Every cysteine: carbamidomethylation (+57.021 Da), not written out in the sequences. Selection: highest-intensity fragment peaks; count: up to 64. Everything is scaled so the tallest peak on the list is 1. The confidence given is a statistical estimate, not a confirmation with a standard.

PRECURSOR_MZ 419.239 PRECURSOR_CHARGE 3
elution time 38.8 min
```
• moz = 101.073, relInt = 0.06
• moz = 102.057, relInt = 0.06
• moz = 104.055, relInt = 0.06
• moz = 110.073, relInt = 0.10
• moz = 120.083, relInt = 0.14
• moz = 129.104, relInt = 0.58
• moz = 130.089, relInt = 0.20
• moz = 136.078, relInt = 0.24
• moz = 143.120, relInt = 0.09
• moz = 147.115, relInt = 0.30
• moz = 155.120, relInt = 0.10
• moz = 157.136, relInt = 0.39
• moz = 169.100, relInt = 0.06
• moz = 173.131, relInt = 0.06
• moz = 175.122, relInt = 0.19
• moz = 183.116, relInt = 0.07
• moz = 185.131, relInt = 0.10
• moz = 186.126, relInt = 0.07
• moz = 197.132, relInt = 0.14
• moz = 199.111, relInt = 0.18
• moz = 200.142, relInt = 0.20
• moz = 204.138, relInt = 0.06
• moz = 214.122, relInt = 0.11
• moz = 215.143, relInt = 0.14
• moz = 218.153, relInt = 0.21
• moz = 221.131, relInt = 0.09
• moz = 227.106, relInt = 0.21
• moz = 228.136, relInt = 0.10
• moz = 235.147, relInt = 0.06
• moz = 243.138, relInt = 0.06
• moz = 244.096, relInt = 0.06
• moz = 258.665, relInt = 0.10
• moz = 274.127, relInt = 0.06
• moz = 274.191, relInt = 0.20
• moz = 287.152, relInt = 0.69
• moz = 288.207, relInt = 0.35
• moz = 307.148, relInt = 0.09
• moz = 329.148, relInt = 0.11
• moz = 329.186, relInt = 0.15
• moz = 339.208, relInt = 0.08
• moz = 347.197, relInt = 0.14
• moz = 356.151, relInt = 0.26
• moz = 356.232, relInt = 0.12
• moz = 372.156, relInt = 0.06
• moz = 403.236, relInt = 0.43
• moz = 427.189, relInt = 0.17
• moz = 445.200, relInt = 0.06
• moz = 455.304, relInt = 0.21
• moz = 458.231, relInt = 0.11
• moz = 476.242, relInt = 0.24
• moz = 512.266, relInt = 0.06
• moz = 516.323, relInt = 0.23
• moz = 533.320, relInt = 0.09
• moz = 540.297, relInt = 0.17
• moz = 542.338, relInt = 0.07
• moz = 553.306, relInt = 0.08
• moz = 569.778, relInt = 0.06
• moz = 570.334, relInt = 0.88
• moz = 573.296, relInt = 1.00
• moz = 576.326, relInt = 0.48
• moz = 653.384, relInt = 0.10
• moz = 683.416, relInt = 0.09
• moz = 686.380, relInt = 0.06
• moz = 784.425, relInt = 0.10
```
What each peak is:
147.115: y1 +K
218.153: y2 +A
347.197: y3 +E
476.242: y4 +E
573.296: y5 +P
287.152: y5^2+
686.380: y6 +L
356.232: b3 +KIN
455.304: b4 +V
570.334: b5 +D
683.416: b6 +L
129.104: y1-H2O
130.089: y1-NH3
200.142: y2-H2O
329.186: y3-H2O
458.231: y4-H2O
339.208: b3-NH3
553.306: b5-NH3
542.338: a5
329.148: internal-NVD
356.151: internal-PEE
427.189: internal-PEEA
102.057: imm(E)
Peptide candidates:
- KINVDLPEEAK (90%)
Molecular formula: C55H94N14O19
Calculated monoisotopic mass: 1254.6820 Da
Share of listed intensity explained: 52%
Cleavages seen: 8 of 10
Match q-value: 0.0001
Precursor neutral mass: 1254.695 Da
Probably mixed in: VNEQMLHDLR [z=3] - y1 175.122, b2 214.122, y2 288.207, y3 403.236, y4 540.297, y5 653.384, y6 784.425

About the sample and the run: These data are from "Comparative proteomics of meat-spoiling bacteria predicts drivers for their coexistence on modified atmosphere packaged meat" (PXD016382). Sample details: material: bacterial cells; medium: meat simulation medium; time: exponential growth phase. Protease for the digest: trypsin. Instrument and fragmentation method: Q Exactive HF-X, HCD.